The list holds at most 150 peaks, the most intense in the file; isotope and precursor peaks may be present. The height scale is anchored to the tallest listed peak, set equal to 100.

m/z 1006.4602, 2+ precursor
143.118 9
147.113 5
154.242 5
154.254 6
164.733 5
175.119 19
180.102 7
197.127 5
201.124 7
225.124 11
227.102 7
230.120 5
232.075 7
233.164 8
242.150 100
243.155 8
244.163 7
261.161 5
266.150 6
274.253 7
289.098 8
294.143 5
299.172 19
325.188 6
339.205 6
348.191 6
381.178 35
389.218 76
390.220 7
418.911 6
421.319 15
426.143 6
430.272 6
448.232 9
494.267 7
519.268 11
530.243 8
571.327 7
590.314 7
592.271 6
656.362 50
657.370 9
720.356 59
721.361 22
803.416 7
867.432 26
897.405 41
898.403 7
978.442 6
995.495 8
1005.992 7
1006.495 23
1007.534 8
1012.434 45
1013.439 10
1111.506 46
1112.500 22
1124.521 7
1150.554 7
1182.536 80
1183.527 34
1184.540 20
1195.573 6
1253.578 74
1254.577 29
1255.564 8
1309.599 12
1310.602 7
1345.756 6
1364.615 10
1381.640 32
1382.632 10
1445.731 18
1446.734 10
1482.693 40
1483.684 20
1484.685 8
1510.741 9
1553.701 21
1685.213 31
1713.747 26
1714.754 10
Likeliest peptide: GIQC(+57.02)ATQAAVDC(+57.02)FAAC(+57.02)LR (very high)
Mods: carbamidomethylation on C4, carbamidomethylation on C12 and carbamidomethylation on C16 | Precursor error: -0.8 ppm | Intensity explained: 50% | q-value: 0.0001 | Organism: Drosophila melanogaster | Observed mass: 2010.906 Da
Interpreted peaks: a2 (143.12) | y1 (175.12) | int C(+57.02)A (232.08) | int QC(+57.02) (289.10) | b3 (299.17) | y3 (448.23) | y4 (519.27) | b5 (530.24) | y5 (590.31) | y6-NH3 (720.36) | y6-NH3 isotope (721.36) | y7 (897.41) | y7 isotope (898.40) | y8 (1012.43) | y8 isotope (1013.44) | y9 (1111.51) | y9 isotope (1112.50) | y10 (1182.54) | y11 (1253.58) | y11 isotope (1254.58) | y12-NH3 (1364.62) | y12 (1381.64) | y12 isotope (1382.63) | y13 (1482.69) | y13 isotope (1483.68) | y13 2nd isotope (1484.69) | y14 (1553.70) | y15 (1713.75) | y15 isotope (1714.75)
Likely interfering peptide: LQFISLNAEQFPEISM(+15.99)K, charge 2, m/z 1006.02; its peaks: y1 (147.11) | b2 (242.15) | y3 (381.18) | b3 (389.22) | y4 (494.27) | y7 (867.43) | y10 (1195.57)

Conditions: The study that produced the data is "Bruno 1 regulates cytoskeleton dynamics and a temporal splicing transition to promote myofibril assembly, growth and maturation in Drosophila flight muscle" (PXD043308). In terms of species, the sample is from Drosophila melanogaster. The sample: material: flight muscle. Protease for the digest: trypsin. Which instrument and fragmentation? Q Exactive HF and HCD.